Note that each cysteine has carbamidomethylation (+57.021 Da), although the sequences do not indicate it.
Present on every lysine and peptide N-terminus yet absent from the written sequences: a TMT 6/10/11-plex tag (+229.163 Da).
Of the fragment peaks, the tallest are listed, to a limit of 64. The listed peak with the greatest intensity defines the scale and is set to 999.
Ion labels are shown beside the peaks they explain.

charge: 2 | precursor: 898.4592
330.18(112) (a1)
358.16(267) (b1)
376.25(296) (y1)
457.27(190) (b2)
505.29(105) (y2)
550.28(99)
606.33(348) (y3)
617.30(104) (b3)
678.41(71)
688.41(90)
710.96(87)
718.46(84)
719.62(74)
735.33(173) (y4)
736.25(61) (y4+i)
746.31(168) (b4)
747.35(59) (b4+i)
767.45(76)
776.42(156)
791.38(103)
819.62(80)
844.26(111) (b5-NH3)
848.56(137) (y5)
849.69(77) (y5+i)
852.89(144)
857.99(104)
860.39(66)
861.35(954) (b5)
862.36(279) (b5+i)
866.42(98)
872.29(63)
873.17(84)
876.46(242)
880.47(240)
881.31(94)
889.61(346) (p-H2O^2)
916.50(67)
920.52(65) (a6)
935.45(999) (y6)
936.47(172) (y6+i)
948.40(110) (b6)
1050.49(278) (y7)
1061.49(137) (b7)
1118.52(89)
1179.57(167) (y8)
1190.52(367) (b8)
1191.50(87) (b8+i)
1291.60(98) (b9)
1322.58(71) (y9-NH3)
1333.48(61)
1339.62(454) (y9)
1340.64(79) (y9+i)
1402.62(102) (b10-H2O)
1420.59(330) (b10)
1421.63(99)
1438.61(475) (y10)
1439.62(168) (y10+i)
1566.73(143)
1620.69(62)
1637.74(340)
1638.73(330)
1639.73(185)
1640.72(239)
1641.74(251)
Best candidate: QVCEDSLETEK
Confidence in the match: 99%
Modifications: only the fixed ones
Theoretical neutral mass: 1794.9075 Da
Mass error: -2.0 ppm
Share of listed intensity explained: 67%
Bonds covered: 10 of 10
Measured neutral mass: 1794.904 Da
Residues the ladder does not order: none

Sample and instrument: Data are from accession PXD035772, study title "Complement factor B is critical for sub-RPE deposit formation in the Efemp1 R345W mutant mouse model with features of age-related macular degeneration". Taxon: Mus musculus. Peptides were generated by digestion with trypsin. Recorded with CID fragmentation (instrument: Orbitrap Fusion Lumos). The fragment scans are low resolution (about ±0.5 m/z).